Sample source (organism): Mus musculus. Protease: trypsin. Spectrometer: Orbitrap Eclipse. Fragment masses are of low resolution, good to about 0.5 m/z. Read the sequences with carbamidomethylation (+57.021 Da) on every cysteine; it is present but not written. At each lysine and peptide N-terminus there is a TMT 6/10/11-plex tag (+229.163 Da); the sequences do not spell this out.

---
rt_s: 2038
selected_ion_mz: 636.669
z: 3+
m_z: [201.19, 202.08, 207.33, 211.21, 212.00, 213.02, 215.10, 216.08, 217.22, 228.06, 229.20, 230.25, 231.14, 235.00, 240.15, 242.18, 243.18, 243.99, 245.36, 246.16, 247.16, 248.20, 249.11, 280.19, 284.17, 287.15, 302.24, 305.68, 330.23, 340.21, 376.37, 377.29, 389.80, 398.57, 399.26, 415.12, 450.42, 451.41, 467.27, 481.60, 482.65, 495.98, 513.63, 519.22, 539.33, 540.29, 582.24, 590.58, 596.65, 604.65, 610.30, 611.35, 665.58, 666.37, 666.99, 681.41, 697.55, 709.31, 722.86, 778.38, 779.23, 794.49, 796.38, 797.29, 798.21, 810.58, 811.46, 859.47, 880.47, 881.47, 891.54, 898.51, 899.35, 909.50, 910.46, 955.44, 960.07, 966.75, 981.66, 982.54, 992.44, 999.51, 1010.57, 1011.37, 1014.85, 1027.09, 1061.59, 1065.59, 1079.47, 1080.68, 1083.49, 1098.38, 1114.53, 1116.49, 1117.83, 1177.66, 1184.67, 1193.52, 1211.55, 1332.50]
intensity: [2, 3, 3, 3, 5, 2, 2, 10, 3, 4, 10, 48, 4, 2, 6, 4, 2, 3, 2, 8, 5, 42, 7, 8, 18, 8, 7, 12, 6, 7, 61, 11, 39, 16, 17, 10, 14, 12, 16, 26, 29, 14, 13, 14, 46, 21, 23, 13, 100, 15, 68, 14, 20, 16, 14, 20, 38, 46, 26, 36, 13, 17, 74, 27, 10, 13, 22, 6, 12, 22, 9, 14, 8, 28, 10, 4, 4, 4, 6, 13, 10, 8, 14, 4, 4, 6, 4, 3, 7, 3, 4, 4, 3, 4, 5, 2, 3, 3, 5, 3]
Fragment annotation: {"y1": 376.37, "y2": 539.33, "y4": 697.55, "y5": 811.46, "y6": 898.51, "y7": 999.51, "b1": 287.15, "b3": 610.30, "b3(2+)": 305.68, "b4": 709.31, "b5": 796.38, "b6": 909.50, "b7": 1010.57, "b9": 1211.55, "y5-NH3": 794.49, "y6-H2O": 880.47, "b5-H2O": 778.38, "a3": 582.24, "a4": 681.41, "y6-NH3 or a6": 881.47, "y7-NH3 or a7": 982.54, "y1+i": 377.29, "y2+i": 540.29, "b3+i": 611.35, "b5-H2O+i": 779.23, "b5+i": 797.29, "y6+i": 899.35, "b6+i": 910.46, "b7+i": 1011.37}
Likeliest peptide: GYCVSLTSNTGYK
Probability: 0.99
Modifications: only the fixed ones
Chemical formula: C78[13C]8H136N18[15N]2O26S
Share of listed intensity explained: 47%
Bonds covered: 10 of 12
Protein match: Lithostathine-1 (Reg1, P43137)
Residues: 134-146
Protein's organism: Mus musculus